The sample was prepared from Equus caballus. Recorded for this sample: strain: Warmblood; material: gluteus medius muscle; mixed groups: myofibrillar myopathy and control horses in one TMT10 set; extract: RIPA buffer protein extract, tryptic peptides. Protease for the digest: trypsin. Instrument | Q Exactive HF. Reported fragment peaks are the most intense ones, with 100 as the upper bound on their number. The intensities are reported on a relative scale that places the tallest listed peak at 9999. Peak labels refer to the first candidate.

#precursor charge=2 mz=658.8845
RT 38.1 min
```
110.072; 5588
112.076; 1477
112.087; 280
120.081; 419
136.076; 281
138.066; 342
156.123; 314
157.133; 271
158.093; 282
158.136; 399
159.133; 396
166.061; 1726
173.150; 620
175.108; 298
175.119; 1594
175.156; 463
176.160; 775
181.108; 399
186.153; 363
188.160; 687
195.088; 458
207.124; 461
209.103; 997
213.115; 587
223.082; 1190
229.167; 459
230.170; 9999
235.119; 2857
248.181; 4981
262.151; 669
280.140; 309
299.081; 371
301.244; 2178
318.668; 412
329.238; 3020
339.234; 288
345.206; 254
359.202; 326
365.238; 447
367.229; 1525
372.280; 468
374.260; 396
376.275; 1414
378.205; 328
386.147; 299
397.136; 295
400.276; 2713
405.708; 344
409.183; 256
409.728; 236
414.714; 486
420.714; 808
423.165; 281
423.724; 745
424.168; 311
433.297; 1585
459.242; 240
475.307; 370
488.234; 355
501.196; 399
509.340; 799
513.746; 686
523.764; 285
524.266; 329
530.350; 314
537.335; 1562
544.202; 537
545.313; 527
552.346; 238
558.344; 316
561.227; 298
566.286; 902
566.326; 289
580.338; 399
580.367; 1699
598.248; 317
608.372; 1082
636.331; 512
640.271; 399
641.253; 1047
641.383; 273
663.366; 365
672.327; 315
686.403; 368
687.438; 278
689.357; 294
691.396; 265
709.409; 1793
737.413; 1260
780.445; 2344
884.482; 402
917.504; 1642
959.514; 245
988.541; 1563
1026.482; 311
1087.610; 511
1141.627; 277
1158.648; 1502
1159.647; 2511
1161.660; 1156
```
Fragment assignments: H immonium at 110.072; F immonium at 120.081; tag ion at 230.170; int AHA at 280.140; a1 at 301.244; b1 at 329.238; a2 at 372.280; y1 at 376.275; b2 at 400.276; int AHAE at 409.183; y2 at 433.297; a3 at 509.340; b3 at 537.335; y3 at 580.367; b4 at 608.372; y4-H2O at 691.396; y4 at 709.409; b5 at 737.413; y5 at 780.445; b6 at 884.482; y6 at 917.504; y7 at 988.541
Leading candidate: (+229.16)-VAHAEFGK(+229.16)
Est. probability: 99%
PTMs: a TMT 6/10/11-plex tag on the N-terminus and a TMT 6/10/11-plex tag on K8 | Molecular formula: C55[13C]8H99N13[15N]2O15 | Share of listed intensity explained: 46% | Bonds covered: 7 of 7 | Stretches of unproven order: none